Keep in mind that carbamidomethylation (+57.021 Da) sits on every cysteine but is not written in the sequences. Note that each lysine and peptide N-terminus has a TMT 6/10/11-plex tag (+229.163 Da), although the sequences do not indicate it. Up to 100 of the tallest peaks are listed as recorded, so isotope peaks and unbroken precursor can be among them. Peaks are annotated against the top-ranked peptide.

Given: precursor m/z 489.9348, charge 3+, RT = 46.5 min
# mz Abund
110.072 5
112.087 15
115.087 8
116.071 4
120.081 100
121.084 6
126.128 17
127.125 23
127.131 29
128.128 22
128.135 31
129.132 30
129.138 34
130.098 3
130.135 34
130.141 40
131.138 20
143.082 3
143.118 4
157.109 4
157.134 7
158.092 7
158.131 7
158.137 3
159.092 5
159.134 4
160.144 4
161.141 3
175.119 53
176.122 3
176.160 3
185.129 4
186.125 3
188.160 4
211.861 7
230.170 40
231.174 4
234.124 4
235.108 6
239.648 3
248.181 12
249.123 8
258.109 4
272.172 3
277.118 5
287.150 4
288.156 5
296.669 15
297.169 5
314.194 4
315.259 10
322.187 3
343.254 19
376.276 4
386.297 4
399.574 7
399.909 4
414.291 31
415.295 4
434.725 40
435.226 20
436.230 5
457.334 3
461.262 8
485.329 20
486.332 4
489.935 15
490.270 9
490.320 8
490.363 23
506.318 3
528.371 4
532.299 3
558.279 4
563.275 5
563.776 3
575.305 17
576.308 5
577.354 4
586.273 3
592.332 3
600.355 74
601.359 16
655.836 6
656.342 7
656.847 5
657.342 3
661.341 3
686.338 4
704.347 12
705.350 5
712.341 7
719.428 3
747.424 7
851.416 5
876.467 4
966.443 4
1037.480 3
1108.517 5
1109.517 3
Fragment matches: y(1) 175.12; y(3)^2+ 239.65; y(4) 592.33; y(4)^2+ 296.67; y(6)^2+ 434.73; y(9)^2+ 563.28; b(1) 343.25; b(2) 414.29; b(3) 485.33; b(4) 600.36; b(5) 747.42; b(6) 876.47; y(1)-H2O 157.11; y(1)-NH3 158.09; y(2)-NH3 314.19; y(3)-NH3 461.26; y(4)-NH3 575.31; y(4)-NH3^2+ 288.16; y(5)-NH3 704.35; y(6)-NH3 851.42; y(7)-NH3 966.44; y(8)-NH3 1037.48; y(9)-NH3 1108.52; a(1) 315.26; a(2) 386.30; a(3) 457.33; a(5) 719.43; p^3+ 489.94; int AA-CO 115.09; int AA 143.08; int FE-CO 249.12; int AAD 258.11; int FE 277.12; R-NH3 immonium 112.09; F immonium 120.08; whole tag 230.17; tag reporter 126.13; tag reporter 127.13; tag reporter 127.13; tag reporter 128.13; tag reporter 128.14; tag reporter 129.13; tag reporter 129.14; tag reporter 130.14; tag reporter 130.14; tag reporter 131.14; F immonium 13C 121.08; y(1) 13C 176.12; whole tag 13C 231.17; y(4)^2+ 13C 297.17; b(2) 13C 415.30; y(6)^2+ 13C 435.23; b(3) 13C 486.33; p^3+ 13C 490.27; y(9)^2+ 13C 563.78; y(4)-NH3 13C 576.31; b(4) 13C 601.36; y(5)-NH3 13C 705.35; y(9)-NH3 13C 1109.52
Possible peptides:
  LAADFENFRR	high
PTMs: only the fixed ones; Error: -0.5 ppm; Matched intensity: 82%; Bond coverage: 8 of 9; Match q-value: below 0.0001; Measured neutral mass: 1466.783 Da; Residues the ladder does not order: F8-R9

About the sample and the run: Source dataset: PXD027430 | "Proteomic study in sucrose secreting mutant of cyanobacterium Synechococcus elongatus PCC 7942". Sample species: Synechococcus elongatus PCC 7942 = FACHB-805. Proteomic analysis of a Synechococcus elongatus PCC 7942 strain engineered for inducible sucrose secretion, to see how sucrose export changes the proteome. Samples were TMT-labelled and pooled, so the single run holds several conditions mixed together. Protein pellets digested with trypsin in ammonium bicarbonate/trifluoroethanol after TCEP/iodoacetamide; C18 StageTip cleanup; TMT labelling, pooled, SepPak cleanup; nanoLC C18 125 min gradient; Q Exactive HF-X, top-10 HCD. Experimental condition: strain: PCC 7942. The proteins underwent trypsin digestion.